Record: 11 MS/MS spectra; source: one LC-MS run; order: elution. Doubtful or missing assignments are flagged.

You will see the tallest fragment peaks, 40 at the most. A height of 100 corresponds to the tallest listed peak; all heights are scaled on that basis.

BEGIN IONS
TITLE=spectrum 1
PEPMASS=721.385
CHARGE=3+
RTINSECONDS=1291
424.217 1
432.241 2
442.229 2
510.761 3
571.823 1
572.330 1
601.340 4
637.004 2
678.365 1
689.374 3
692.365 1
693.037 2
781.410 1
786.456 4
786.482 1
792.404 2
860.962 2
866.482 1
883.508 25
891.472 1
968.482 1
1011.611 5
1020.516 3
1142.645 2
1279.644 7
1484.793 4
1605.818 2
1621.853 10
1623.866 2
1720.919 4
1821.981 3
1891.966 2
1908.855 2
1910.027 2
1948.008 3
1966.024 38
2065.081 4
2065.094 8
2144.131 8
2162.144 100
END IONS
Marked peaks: 601.340 y6, 786.456 y8 +GK, 883.508 y9 +P, 1011.611 y10 +K, 1142.645 y11 +M, 571.823 y11(2+), 1484.793 y14 +NVE, 1621.853 y15 +H, 1720.919 y16 +V, 860.962 y16(2+), 1821.981 y17 +T, 637.004 y18(3+) +S, 1966.024 y19 +G, 2065.094 y20 +V, 442.229 b5, 678.365 b7 +VH, 792.404 b8 +N, 891.472 b9 +V, 1020.516 b10 +E, 510.761 b10(2+), 1279.644 b12 +MK, 781.410 b15(2+) +PGK, 866.482 y9-NH3, 1891.966 y18-NH3, 1948.008 y19-H2O, 424.217 b5-H2O, 2162.144 parent, 572.330 y11(2+) M+1
Plausible peptides: {"PVGSTVHNVEMKPGKGGQLAR": "99%"}
Molecular formula: C92H156N30O28S

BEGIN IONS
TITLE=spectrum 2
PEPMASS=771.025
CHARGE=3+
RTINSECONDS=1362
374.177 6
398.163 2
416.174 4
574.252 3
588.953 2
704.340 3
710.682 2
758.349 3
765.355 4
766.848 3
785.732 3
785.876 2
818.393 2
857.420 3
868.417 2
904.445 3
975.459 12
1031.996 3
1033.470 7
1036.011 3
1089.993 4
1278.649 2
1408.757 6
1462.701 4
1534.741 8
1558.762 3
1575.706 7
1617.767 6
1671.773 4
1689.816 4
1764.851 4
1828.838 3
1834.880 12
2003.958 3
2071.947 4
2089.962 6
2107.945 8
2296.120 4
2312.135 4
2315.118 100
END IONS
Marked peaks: 1033.470 y11, 374.177 b3 +LME, 1278.649 b11, 1534.741 b13 +QQ, 818.393 b14(2+) +T, 1834.880 b17 +AGA, 975.459 b18(2+) +D, 2107.945 b20 +AS, 1089.993 b21(2+) +A, 1617.767 b14-H2O, 1689.816 b15-NH3, 2003.958 b19-NH3, 2089.962 b20-H2O, 765.355 parent-NH3(3+)
Plausible peptides: {"LMEIAQQQHAQQQTAGADASAN": "85%", "something unlisted": "15%"}
Molecular formula: C93H151N31O36S

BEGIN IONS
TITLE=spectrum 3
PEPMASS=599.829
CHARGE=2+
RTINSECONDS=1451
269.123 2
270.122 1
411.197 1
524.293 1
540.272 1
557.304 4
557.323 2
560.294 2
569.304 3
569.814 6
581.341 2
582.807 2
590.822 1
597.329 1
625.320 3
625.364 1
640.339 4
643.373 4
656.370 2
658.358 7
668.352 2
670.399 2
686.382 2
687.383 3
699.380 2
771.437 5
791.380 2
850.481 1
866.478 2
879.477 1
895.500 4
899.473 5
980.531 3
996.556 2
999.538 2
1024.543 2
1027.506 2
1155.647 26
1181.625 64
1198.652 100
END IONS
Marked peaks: 557.304 y5, 658.358 y6 +T, 771.437 y7 +I, 699.380 b6, 895.500 b8 +PV, 1024.543 b9 +E, 640.339 y6-H2O, 411.197 b3-NH3, 590.822 parent-H2O(2+), 1198.652 parent
Plausible peptides: {"[Carbamyl]-RVEITGPVER": "35%", "something unlisted": "65%"}

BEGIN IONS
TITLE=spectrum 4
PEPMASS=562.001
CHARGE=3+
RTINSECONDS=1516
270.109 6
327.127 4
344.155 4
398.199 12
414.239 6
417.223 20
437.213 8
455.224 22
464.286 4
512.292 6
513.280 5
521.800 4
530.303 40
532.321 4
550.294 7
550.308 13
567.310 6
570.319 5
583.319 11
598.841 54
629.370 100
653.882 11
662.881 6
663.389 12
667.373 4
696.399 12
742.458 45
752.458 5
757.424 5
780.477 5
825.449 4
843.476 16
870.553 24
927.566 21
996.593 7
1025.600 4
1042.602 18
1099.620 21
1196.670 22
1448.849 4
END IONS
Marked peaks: 417.223 y3 +NQR, 530.303 y4 +I, 629.370 y5 +V, 742.458 y6 +I, 870.553 y7 +K, 927.566 y8 +G, 464.286 y8(2+), 1042.602 y9 +N[Deamidated], 521.800 y9(2+), 1099.620 y10 +G, 550.308 y10(2+), 1196.670 y11 +P, 598.841 y11(2+), 662.881 y12(2+) +K, 757.424 b7, 512.292 y4-H2O, 513.280 y4-NH3, 270.109 internal PGN[Deamidated], 327.127 internal PGN[Deamidated]G, 398.199 internal KPGN[Deamidated], 455.224 internal PGN[Deamidated]GK
Plausible peptides: {"VFIKPGN[Deamidated]GKIVINQR": "99%"}
Molecular formula: C77H130N22O20

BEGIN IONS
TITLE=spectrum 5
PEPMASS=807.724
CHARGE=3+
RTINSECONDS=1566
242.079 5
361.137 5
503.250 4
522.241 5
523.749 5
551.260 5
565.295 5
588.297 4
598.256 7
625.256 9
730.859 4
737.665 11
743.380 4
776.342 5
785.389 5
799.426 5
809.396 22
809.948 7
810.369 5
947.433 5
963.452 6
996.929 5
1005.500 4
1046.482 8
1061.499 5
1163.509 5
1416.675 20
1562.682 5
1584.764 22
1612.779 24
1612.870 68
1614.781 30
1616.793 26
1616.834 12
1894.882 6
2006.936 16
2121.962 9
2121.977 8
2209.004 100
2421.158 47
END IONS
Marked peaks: 963.452 y8, 1416.675 y13, 1584.764 y15 +PA, 947.433 y18(2+) +DGH, 2006.936 y19 +L, 2121.977 y20 +D, 1061.499 y20(2+), 2209.004 y21 +S, 1005.500 b10, 503.250 b10(2+), 2421.158 parent
Plausible peptides: {"LVSDLDGHPAPGVAESWDNKDAK": "90%"}
Molecular formula: C105H161N29O37

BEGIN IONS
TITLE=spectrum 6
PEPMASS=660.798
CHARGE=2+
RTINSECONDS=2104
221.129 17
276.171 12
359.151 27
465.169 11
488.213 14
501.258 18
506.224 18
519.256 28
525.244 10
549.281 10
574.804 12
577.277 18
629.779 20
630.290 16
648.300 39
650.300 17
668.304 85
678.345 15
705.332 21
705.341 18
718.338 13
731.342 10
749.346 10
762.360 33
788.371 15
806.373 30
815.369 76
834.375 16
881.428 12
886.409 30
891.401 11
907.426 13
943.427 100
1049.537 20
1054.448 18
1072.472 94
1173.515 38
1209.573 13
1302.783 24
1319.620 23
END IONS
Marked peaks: 668.304 y5, 815.369 y6 +F, 886.409 y7 +A, 943.427 y8 +G, 1072.472 y9 +E, 1173.515 y10 +T, 506.224 b5, 650.300 y5-H2O, 1054.448 y9-H2O, 488.213 b5-H2O, 221.129 a2, 276.171 internal FK, 577.277 internal FKDW
Plausible peptides: {"FTEGAFKDWGY": "99%"}
Molecular formula: C64H81N13O18

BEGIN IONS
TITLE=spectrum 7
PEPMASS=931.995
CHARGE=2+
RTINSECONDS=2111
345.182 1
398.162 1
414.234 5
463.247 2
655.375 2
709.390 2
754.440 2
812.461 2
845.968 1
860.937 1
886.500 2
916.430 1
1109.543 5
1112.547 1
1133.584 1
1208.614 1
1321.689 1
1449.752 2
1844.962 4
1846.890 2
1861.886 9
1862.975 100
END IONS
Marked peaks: 463.247 y4, 709.390 y6 +FV, 1109.543 y10, 1208.614 y11 +V, 1321.689 y12 +L, 1449.752 y13 +Q, 845.968 y15(2+) +KI, 414.234 b4, 655.375 b6 +QL, 754.440 b7 +V, 345.182 y3-NH3, 1862.975 parent
Plausible peptides: {"GDKIQLVGDDLFVTNTK": "90%"}
Molecular formula: C82H135N21O28

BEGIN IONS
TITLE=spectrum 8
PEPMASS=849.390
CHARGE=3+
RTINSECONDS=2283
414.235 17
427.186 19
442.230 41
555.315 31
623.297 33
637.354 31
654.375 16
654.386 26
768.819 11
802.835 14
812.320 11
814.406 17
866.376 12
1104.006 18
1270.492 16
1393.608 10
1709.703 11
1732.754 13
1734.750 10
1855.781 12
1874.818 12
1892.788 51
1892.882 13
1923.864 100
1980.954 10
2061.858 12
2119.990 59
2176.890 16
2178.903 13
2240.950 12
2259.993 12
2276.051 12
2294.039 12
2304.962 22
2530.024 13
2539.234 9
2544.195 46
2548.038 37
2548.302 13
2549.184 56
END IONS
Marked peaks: 427.186 y4, 623.297 y6 +PV, 1732.754 y16, 1892.788 y17 +C[Carbamidomethyl], 442.230 b4, 555.315 b5 +L, 654.386 b6 +V, 814.406 b7 +C[Carbamidomethyl], 1923.864 b17, 2119.990 b19 +PV, 1104.006 b20(2+) +S, 2294.039 b21 +S, 637.354 b6-NH3, 2276.051 b21-H2O, 414.235 a4
Plausible peptides: {"IDNVLVC[Carbamidomethyl]PNSNC[Carbamidomethyl]ISHAEPVSSSF": "90%"}
Molecular formula: C107H168N30O38S2

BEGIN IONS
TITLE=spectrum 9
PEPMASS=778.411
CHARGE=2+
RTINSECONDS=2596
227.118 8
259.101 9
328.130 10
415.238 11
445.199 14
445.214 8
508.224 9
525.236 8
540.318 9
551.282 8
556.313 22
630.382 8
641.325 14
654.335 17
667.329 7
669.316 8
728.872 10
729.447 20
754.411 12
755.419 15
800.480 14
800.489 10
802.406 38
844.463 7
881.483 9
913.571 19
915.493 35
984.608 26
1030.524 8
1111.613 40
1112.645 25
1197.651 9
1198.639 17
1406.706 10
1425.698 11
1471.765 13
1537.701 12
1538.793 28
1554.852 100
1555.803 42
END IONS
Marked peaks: 540.318 y5, 802.406 y7 +FD, 915.493 y8 +I, 1111.613 y10 +PV, 556.313 y10(2+), 1198.639 y11 +S, 728.872 y14(2+) +SGN, 445.199 b5, 641.325 b7 +PV, 754.411 b8 +I, 525.236 b6-NH3, 1406.706 b14-H2O, 1555.803 parent, 259.101 internal SGN
Plausible peptides: {"VSGNSPVIFDVTHAL": "90%"}
Molecular formula: C70H110N18O22

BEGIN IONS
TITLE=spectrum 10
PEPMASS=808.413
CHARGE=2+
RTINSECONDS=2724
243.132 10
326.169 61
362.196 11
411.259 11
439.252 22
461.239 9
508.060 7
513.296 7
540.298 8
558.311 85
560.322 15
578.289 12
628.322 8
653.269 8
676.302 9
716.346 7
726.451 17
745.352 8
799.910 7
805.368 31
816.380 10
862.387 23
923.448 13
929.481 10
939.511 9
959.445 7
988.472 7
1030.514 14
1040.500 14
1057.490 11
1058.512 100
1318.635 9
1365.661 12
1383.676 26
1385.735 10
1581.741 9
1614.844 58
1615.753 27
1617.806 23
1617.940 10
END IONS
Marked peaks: 362.196 y3 +EIT, 558.311 y5 +PV, 939.511 y9, 461.239 b4, 805.368 b7 +TDQ, 862.387 b8 +G, 959.445 b9 +P, 1058.512 b10 +V, 1383.676 b13 +PVE, 540.298 y5-H2O, 1040.500 b10-H2O, 1365.661 b13-H2O, 1030.514 a10, 243.132 internal EI, 326.169 internal PVE, 439.252 internal PVEI
Plausible peptides: {"FLAETDQGPVPVEIT": "99%"}
Molecular formula: C73H114N16O25

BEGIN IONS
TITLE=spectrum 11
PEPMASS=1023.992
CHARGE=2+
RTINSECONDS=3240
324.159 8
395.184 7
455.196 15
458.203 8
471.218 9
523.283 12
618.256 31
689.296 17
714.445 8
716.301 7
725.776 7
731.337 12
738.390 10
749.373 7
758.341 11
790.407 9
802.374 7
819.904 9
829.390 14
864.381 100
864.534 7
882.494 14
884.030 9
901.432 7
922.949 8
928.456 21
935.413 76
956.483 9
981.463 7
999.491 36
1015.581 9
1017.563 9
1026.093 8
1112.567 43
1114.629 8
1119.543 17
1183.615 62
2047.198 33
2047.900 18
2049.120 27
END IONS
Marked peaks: 864.381 y7, 935.413 y8 +A, 1119.543 y10 +AI, 758.341 b8, 829.390 b9 +A, 928.456 b10 +V, 999.491 b11 +A, 1112.567 b12 +I, 1183.615 b13 +A, 523.283 b6-H2O, 981.463 b11-H2O, 455.196 internal PPEM, 618.256 internal PPEMY
Plausible peptides: {"ELAGVAGC[Carbamidomethyl]AVAIAPPEMYID": "90%"}
Molecular formula: C90H143N21O29S2

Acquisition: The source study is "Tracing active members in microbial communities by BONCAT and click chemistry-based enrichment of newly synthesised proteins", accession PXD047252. Species listed for the study: Saccharomyces cerevisiae and Escherichia coli str. K-12 substr. W3110. The study develops a workflow to enrich newly synthesised proteins labelled by BONCAT (azidohomoalanine) using click chemistry and streptavidin affinity capture for metaproteomics. It was tested on a mixture of AHA-labelled E. coli shifted from glucose to lactose and unlabelled yeast. It was then applied to a laboratory biogas reactor community shifted from glucose to ethanol. Conditions of this sample: extract: newly synthesised protein eluate (amino acid-blocked streptavidin beads). Proteins were proteolysed with trypsin. Which instrument? Bruker Daltonics timsTOF series.